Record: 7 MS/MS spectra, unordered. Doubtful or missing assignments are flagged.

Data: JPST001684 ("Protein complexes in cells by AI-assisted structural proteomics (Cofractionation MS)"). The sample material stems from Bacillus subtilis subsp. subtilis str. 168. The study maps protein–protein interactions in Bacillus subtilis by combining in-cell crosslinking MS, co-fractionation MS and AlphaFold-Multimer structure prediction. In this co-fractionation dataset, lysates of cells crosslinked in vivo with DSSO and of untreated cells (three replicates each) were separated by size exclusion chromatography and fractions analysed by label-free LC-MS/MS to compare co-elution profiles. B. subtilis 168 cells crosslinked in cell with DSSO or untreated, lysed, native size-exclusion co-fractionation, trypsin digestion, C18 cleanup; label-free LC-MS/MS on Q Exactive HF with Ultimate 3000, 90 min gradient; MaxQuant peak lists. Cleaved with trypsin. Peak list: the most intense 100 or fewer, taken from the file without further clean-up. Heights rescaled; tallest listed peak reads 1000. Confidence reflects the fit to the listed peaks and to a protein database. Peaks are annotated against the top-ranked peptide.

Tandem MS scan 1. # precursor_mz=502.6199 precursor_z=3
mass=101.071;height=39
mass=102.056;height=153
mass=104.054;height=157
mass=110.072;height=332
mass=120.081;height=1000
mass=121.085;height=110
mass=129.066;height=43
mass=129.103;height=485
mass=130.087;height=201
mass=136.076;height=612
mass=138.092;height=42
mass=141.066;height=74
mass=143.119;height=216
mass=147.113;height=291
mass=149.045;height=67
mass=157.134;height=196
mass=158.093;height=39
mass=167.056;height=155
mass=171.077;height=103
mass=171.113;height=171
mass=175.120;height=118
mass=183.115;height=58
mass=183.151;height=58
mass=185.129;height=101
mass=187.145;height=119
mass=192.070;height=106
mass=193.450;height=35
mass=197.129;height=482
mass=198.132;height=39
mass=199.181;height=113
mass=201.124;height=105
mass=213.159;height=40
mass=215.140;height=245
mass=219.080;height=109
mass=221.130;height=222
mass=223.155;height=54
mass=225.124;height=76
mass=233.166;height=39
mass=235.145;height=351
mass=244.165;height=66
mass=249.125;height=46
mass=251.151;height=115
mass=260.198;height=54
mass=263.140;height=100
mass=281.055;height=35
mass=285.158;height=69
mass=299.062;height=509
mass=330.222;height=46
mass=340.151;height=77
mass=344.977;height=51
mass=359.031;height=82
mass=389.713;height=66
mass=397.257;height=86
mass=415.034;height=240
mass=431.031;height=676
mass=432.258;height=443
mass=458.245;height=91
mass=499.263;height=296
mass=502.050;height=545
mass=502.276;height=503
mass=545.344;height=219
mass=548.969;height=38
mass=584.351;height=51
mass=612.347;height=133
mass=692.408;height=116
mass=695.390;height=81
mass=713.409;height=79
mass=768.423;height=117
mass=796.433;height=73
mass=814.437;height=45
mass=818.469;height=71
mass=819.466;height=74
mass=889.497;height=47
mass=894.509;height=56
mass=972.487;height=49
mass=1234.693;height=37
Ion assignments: 120.081 imm F; 432.258 y4; 499.263 b5; 545.344 y5; 612.347 b6; 175.120 y1; 692.408 y6; 121.085 imm F isotope; 695.390 b7-18; 713.409 b7; 796.433 b8-18; 894.509 y8; 584.351 a6; 814.437 b8; 158.093 y1-17
Top hit: RE[Methyl]AGAITTFIGTVR [0.20]; or R[Methyl]EAGAITTFIGTVR [0.20]
These differ only in where the modification sits.

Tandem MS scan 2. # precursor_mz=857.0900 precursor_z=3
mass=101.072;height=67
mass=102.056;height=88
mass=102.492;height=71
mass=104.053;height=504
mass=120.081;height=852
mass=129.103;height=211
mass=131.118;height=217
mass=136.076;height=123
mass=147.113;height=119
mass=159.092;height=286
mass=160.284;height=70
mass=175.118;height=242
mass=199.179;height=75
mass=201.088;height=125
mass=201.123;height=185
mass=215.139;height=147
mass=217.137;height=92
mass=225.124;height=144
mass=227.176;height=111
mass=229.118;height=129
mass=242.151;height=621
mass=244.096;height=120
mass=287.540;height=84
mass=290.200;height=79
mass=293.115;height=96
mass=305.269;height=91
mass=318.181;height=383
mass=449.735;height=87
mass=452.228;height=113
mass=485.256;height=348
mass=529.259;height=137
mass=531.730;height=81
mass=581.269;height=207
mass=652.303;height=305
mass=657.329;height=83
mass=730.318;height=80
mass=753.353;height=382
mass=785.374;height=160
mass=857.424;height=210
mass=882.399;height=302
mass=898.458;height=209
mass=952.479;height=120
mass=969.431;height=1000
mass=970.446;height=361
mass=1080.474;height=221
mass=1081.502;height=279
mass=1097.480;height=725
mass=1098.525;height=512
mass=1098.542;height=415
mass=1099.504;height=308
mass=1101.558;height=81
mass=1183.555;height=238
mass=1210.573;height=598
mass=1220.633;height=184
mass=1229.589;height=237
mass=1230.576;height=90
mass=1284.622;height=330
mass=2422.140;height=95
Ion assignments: 969.431 y8; 1097.480 y9; 242.151 b2; 1210.573 y10; 104.053 imm M; 1098.542 b10; 753.353 y6; 1284.622 precursor^2; 652.303 y5; 882.399 y7; 1081.502 b10-17; 175.118 y1; 1080.474 y9-17; 898.458 b8; 581.269 y4; 785.374 b7; 225.124 b2-17; 529.259 b5; 201.088 internal EA; 136.076 imm Y; 952.479 b9-17; 452.228 y3; 227.176 internal IL; 102.056 imm E; 657.329 b6; 199.179 internal IL-28; 101.072 imm Q
Top hit: LQSEAQQLAEM[Oxidation]ILQSETAENYR selected as M+1 [0.90]
Matched intensity: 56%; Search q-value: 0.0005

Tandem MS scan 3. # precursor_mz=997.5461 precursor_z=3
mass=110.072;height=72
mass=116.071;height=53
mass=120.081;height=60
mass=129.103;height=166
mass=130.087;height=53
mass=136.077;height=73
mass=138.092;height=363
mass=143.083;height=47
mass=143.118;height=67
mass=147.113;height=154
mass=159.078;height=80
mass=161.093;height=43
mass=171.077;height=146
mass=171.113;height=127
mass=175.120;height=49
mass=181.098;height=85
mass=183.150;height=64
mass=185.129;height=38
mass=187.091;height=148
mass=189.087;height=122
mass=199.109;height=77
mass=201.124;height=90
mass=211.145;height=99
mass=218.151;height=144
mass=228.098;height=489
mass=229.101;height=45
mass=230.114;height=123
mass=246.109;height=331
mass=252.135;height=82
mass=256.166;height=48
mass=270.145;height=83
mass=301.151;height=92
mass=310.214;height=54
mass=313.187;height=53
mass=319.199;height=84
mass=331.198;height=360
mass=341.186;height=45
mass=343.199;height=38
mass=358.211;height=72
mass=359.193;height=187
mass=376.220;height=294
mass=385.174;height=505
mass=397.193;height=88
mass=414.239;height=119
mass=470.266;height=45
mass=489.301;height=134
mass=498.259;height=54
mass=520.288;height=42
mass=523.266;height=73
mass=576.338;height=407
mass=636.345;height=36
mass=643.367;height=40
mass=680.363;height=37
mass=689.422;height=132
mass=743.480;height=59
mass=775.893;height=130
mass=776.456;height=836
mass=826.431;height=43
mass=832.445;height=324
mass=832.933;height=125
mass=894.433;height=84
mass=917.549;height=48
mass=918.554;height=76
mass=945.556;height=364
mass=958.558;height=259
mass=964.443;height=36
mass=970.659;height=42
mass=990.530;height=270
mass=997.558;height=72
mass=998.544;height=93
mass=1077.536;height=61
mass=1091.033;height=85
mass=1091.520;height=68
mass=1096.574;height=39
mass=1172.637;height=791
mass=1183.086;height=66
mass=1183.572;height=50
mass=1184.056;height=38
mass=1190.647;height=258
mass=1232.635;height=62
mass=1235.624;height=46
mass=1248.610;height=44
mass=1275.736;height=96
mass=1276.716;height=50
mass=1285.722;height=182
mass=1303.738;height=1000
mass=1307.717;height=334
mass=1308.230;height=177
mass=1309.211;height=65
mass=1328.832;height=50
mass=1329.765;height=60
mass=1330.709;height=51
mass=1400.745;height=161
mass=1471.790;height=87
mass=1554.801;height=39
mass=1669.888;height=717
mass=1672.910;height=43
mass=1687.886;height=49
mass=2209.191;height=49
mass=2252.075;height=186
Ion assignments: 129.103 y1-18; 147.113 y1; 230.114 b3; 414.239 b5; 159.078 b2; 136.077 imm Y; 743.480 y8; 130.087 y1-17; 1328.832 y13; 2209.191 y21; 1096.574 y21-17^2; 343.199 b4
Top hit: TGAIAIAAITSC[+71.0371]TN[+0.9840]TSNPYVLIGAGLVAKK [0.25]; or TGAIAIAAITSC[+71.0371]TNTSN[+0.9840]PYVLIGAGLVAKK [0.10]
These differ only in where the modification sits.

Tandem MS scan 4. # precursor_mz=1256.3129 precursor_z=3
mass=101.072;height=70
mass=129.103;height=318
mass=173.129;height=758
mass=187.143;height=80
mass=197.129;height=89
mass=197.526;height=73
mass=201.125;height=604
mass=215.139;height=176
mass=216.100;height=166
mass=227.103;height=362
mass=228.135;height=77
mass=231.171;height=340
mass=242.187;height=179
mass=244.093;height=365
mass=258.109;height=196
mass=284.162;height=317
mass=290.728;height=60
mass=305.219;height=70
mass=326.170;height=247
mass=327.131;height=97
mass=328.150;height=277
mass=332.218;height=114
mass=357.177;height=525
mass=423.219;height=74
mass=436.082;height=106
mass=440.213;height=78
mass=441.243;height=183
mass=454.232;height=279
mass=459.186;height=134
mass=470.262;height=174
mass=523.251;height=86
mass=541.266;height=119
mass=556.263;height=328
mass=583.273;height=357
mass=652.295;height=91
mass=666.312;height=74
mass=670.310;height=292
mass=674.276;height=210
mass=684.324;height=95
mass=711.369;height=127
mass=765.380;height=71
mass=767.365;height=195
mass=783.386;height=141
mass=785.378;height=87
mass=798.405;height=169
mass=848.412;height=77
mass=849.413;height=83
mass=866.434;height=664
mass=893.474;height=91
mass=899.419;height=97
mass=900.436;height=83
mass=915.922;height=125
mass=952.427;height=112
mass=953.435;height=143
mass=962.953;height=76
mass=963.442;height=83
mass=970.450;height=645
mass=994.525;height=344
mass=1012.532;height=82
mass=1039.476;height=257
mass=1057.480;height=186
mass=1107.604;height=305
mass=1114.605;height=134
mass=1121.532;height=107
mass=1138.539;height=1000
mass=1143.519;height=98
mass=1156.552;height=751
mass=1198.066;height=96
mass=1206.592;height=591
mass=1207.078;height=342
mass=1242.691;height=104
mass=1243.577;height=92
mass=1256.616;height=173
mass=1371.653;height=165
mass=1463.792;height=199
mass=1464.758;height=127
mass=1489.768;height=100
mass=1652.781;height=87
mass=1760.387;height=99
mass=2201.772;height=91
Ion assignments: 1138.539 b11-18; 1156.552 b11; 970.450 b9; 357.177 internal IDQ; 227.103 b2; 583.273 internal PEVQE; 231.171 y2; 556.263 b5; 670.310 internal PEVQES; 454.232 internal PEVQ; 328.150 b3; 1039.476 b10-18; 326.170 internal PEV; 767.365 b7-18; 1057.480 b10; 441.243 b4; 470.262 internal QDLI; 1371.653 b13; 953.435 b9-17; 1114.605 y10; 459.186 internal DQTN; 332.218 y3; 952.427 b9-18; 1242.691 y11; 1489.768 b27^2; 1760.387 b32-17^2; 899.419 b8; 684.324 b6; 1243.577 b12; 785.378 b7; 666.312 b6-18; 423.219 b4-18; 101.072 imm Q
Top hit: PETIDQTNASVSQSQQDLIDQLLKPEVQESLTVL [0.99]
Precursor mass error: +0.2 ppm; Matched intensity: 48%; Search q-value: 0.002

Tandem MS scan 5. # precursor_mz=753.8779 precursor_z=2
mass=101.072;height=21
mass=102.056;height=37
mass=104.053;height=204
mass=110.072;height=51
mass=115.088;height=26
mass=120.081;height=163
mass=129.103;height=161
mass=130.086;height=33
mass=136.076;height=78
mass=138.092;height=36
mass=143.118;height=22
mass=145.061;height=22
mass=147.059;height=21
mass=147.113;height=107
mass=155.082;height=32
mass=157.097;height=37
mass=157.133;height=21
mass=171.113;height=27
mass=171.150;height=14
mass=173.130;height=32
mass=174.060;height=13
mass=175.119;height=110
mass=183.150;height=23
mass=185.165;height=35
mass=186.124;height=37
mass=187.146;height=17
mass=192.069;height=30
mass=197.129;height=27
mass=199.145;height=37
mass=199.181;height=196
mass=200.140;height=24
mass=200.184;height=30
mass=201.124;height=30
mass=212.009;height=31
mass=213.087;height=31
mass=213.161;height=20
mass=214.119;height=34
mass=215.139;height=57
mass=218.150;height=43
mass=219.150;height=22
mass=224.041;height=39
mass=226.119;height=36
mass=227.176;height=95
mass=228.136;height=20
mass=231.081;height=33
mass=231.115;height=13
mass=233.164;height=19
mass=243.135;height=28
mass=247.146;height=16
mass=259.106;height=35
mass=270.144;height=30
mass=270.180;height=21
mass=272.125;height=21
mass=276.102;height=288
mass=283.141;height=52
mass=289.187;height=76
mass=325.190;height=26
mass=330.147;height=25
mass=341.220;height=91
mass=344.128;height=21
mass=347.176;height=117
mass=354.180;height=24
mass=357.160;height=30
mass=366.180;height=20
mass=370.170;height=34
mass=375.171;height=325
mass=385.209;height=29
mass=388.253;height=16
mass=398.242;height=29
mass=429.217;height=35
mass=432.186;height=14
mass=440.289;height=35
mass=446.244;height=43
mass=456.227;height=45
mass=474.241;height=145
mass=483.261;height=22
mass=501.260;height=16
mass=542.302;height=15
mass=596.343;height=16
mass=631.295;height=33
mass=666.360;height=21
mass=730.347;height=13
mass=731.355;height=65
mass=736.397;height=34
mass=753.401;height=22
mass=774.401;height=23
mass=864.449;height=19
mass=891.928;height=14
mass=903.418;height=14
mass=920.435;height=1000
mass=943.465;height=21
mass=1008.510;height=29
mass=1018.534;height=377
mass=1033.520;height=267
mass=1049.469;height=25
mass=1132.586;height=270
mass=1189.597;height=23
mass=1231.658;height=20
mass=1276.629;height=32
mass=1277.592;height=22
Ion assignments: 920.435 y7; 375.171 b4; 276.102 b3; 1132.586 y9; 1033.520 y8; 104.053 imm M; 474.241 b5; 347.176 a4; 175.119 y1; 456.227 b5-18; 446.244 a5; 199.145 internal VV; 185.165 internal VI-28; 357.160 b4-18; 145.061 b2; 666.360 b7-18; 1231.658 y10; 213.161 internal VI; 171.150 internal VV-28; 231.115 internal MV
Top hit: SGMVVIPC[+71.0371]SE[+14.0157]MLR [0.35]

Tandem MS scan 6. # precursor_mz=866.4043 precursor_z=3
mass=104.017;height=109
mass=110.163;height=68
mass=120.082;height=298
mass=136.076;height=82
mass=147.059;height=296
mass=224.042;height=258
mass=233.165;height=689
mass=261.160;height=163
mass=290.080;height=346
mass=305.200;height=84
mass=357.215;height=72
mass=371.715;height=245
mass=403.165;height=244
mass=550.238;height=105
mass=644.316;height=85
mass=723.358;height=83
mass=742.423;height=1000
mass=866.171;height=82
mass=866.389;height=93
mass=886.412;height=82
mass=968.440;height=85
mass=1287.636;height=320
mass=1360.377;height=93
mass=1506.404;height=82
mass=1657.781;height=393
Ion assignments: 742.423 y6; 233.165 a2; 1657.781 y15; 290.080 internal C[+71.0371]D; 1287.636 y11; 120.082 imm F; 371.715 y6^2; 403.165 internal IC[+71.0371]D; 261.160 b2; 550.238 b4; 644.316 y11^2; 723.358 y13^2; 136.076 imm Y; 886.412 y16^2; 357.215 y3-17
Top hit: FIC[+71.0371]DIYNPDGTPFEGDPRN[+0.9840]NLK [0.60]; or FIC[+71.0371]DIYNPDGTPFEGDPRNN[+0.9840]LK [0.30]
These differ only in where the modification sits.

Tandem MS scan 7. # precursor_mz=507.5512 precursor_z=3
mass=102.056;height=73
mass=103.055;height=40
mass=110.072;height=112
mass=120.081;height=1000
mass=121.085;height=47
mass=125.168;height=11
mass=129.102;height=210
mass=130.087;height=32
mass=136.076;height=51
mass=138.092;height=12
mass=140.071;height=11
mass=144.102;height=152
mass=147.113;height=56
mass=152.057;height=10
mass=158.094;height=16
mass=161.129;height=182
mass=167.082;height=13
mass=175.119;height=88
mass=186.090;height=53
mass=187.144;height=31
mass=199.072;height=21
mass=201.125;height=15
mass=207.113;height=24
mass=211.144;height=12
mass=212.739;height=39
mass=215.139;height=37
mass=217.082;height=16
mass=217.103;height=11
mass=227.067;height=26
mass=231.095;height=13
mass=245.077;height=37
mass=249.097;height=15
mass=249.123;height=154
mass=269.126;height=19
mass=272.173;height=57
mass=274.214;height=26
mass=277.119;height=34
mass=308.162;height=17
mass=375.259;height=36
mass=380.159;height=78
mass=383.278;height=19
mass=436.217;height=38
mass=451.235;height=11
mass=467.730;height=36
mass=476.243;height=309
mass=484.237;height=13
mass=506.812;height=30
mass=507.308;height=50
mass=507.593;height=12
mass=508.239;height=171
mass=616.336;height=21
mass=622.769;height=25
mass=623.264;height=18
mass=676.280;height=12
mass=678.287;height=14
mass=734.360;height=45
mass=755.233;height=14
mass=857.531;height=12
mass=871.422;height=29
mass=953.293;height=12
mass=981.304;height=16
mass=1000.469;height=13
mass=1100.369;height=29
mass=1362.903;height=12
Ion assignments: -
Top hit: unidentified